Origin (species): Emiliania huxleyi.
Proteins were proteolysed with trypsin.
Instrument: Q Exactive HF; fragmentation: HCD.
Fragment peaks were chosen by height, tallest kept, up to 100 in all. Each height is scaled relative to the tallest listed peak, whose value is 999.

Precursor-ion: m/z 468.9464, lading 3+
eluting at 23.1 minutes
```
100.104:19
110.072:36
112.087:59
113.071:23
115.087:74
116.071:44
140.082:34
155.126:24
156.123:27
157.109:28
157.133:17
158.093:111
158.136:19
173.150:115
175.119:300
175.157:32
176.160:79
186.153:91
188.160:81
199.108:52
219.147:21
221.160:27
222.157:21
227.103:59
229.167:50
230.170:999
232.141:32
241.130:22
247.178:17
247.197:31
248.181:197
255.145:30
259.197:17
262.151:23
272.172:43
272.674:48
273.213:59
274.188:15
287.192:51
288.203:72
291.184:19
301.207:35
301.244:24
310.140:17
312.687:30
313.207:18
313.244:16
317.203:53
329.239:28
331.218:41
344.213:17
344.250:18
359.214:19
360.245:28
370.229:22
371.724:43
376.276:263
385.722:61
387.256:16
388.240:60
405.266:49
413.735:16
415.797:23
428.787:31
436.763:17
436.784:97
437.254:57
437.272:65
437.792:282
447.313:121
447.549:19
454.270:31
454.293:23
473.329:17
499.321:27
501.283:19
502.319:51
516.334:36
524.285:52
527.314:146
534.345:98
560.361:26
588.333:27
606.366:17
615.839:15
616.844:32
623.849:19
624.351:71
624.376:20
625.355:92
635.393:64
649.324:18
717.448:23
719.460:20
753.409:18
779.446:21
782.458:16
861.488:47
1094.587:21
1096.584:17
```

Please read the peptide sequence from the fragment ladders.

Precursor neutral mass is 1403.817 Da (m/z 468.9464, charge state 3+).

y ladder, starting at 19.018 for water plus a proton, read from the C-terminus:
y1 376.276: +357.258 = K(+229.16)
y2 447.313: +71.037 = A
y3 534.345: +87.032 = S
y4 635.393: +101.048 = T
y6 861.488: +226.095 = a gap (could be E + P, in either order)
From the last y ion to the whole peptide (MH+): 543.34 = unidentified residues

Take a proton (1.007) as the start and read the b series from the N-terminus:
b1 287.192: +286.185 = G with the terminal +229.16
b2 388.240: +101.048 = T

Across the two ladders, b 388.240 to the complement of y 861.488: 156.10 = R

Putting the steps together: [+229.1629]-GTR<gap 226.095>TSAK[+229.1629]. This is not a full sequence.

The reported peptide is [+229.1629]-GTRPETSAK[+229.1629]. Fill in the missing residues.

Gap 226.095 -> PE (226.095)
The whole peptide comes to 1403.814 Da, against 1403.817 measured.

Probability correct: 99%
Labelled peaks:
112.09: imm. R-NH3
230.17: whole tag
259.20: a1
272.67: b3²⁺
287.19: b1
312.69: b4-NH3²⁺
360.25: a2
370.23: b2-H2O
376.28: y1
385.72: b5²⁺
388.24: b2
447.31: y2
516.33: y3-H2O
527.31: b3-NH3
534.35: y3
635.39: y4
753.41: b5-NH3
861.49: y6